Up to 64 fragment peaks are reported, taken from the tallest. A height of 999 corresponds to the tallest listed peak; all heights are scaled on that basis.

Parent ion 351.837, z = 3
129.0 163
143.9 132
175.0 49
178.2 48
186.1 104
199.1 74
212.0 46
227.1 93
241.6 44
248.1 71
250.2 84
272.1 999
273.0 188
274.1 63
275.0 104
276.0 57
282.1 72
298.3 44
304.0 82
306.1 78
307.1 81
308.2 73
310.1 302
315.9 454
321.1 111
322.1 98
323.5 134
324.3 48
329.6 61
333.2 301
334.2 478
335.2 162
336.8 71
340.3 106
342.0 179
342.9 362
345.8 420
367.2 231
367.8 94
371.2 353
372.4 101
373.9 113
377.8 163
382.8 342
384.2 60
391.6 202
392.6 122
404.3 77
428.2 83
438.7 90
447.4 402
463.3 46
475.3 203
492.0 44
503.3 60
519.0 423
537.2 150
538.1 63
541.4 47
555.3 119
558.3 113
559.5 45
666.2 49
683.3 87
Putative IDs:
- C[+57.0215]C[+57.0215]SFKVPR - high
Bonds covered: 7 of 7 | Order taken from the database: none
Peak annotations: 175.0 y1 | 250.2 y4 2+ | 272.1 y2 | 321.1 b2 | 323.5 y5 2+ | 333.2 b5-H2O 2+ | 342.0 b5 2+ | 345.8 prec-H2O 3+ | 367.2 y6 2+ | 371.2 y3 | 372.4 y3 isotope | 382.8 b6-H2O 2+ | 391.6 b6 2+ | 447.4 y7 2+ | 537.2 b4-H2O | 538.1 b4-H2O isotope | 555.3 b4 | 683.3 b5

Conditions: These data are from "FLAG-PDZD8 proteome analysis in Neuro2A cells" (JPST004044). Origin (species): Mus musculus. Conditions of this sample: strain: Neuro2A; material: cells; extract: FLAG immunoprecipitate. Enzymatic digestion was performed using trypsin. MS used: LTQ Orbitrap. MS2 resolution: low (0.5 m/z tolerance).